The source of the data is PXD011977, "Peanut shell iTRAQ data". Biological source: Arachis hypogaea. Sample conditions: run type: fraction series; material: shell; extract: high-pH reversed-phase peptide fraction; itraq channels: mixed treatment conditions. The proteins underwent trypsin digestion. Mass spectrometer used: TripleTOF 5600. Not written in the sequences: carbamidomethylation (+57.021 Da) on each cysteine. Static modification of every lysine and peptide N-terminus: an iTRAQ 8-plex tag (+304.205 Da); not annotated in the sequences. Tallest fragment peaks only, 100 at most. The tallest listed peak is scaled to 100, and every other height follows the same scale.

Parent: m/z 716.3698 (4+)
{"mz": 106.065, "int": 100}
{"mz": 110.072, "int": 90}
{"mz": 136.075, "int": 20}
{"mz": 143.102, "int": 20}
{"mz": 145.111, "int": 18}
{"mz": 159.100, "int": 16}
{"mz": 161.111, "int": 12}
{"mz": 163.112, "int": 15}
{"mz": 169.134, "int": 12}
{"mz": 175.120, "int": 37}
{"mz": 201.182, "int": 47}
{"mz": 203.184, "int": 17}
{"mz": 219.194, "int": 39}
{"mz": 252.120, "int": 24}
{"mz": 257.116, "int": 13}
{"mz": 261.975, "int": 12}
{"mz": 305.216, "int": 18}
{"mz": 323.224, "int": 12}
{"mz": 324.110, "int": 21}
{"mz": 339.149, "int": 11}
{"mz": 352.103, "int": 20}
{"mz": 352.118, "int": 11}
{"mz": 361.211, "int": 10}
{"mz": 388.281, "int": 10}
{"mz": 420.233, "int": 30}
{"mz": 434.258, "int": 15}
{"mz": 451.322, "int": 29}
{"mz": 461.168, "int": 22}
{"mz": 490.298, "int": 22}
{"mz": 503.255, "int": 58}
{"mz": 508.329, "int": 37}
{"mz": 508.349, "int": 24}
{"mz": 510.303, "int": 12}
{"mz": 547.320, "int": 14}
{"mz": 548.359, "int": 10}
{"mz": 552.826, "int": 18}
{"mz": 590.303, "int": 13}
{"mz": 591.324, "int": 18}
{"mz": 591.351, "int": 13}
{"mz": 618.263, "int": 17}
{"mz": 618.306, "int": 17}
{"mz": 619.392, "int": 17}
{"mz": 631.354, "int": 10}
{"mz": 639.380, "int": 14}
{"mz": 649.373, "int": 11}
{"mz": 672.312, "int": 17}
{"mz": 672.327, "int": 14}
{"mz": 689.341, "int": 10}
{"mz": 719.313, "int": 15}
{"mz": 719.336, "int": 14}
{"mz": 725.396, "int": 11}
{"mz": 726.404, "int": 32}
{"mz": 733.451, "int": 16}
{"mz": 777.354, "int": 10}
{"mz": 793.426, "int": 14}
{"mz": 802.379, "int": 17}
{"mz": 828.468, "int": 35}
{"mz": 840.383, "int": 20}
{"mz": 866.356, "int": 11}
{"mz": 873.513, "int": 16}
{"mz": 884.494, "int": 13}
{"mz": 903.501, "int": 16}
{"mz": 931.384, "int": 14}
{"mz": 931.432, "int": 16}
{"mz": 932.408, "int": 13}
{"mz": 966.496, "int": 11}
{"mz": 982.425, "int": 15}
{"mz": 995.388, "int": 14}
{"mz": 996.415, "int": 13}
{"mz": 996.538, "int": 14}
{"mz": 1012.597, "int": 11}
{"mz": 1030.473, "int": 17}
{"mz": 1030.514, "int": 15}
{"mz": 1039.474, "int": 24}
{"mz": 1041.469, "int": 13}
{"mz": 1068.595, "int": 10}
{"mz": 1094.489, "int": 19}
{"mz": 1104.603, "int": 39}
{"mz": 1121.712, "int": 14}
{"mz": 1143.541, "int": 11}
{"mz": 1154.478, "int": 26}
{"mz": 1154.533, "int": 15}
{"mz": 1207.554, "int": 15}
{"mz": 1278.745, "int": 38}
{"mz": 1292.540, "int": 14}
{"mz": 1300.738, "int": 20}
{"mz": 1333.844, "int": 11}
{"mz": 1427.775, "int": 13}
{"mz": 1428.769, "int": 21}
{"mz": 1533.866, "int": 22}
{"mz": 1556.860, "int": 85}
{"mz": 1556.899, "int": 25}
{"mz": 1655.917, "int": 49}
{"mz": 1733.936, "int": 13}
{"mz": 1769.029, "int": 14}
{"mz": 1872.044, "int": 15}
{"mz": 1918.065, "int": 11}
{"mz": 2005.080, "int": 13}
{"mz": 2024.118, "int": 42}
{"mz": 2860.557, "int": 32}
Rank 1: DHDKPVQQVIVEM(ox)TDGGVDR
Reliability: 99%
Theoretical neutral mass: 2861.4803 Da | Bond coverage: 11 of 19 | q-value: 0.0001 | Observed mass: 2861.450 Da | Order not shown by the fragments: H2-D3, P5-V6, V11-E12, T14-D15, G16-D19
Assignments: [(110.072, "imm. H"), (175.120, "y1"), (420.233, "b1"), (434.258, "b6+++"), (503.255, "y5"), (552.826, "b4++"), (672.327, "b3"), (719.336, "y7"), (828.468, "b9++"), (866.356, "y8"), (1030.473, "y10-CH4SO"), (1094.489, "y10"), (1207.554, "y11"), (1300.738, "b6"), (1556.860, "b8"), (1655.917, "b9"), (1769.029, "b10")]